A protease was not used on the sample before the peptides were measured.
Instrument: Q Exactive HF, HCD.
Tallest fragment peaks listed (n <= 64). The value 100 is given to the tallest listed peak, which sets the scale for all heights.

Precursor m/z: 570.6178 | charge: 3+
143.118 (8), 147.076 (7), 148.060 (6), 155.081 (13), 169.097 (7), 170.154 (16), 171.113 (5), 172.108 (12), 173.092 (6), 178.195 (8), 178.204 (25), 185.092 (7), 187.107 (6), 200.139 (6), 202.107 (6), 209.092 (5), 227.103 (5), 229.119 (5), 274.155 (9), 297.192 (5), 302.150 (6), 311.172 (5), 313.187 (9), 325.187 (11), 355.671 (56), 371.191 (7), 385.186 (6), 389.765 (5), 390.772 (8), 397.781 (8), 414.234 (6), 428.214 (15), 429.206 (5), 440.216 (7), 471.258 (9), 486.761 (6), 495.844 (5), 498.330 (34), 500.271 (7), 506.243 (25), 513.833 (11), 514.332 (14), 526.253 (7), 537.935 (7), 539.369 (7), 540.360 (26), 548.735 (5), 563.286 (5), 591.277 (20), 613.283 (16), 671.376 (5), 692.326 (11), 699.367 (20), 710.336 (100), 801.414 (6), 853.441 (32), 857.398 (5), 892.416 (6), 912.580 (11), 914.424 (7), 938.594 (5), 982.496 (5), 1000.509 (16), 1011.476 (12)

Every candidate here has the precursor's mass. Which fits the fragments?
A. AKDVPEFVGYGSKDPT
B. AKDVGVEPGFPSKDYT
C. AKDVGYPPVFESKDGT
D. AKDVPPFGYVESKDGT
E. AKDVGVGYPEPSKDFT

B, which is AKDVGVEPGFPSKDYT. The number of matched b and y ions is 2 for A, 15 for B, 3 for C, 2 for D and 3 for E.

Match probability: 0.99
Annotation: y(6) 710.34; y(6)^2+ 355.67; b(9) 853.44; y(9)^2+ 506.24; int PSKDY 591.28; b(7) 699.37; y(5) 613.28; b(10) 1000.51; int PSKD 428.21; int PG 155.08; y(9) 1011.48; y(6)-H2O 692.33; int PSK 313.19; b(5) 471.26; y(4) 526.25; y(8) 914.42; int DVGV 371.19; int PS 185.09; int PGF 302.15; b(4) 414.23; b(2) 200.14; y(7) 857.40; int EP-H2O 209.09; y(7)^2+ 429.21; b(10)-H2O 982.50; a(7) 671.38; int VE 229.12; int EP 227.10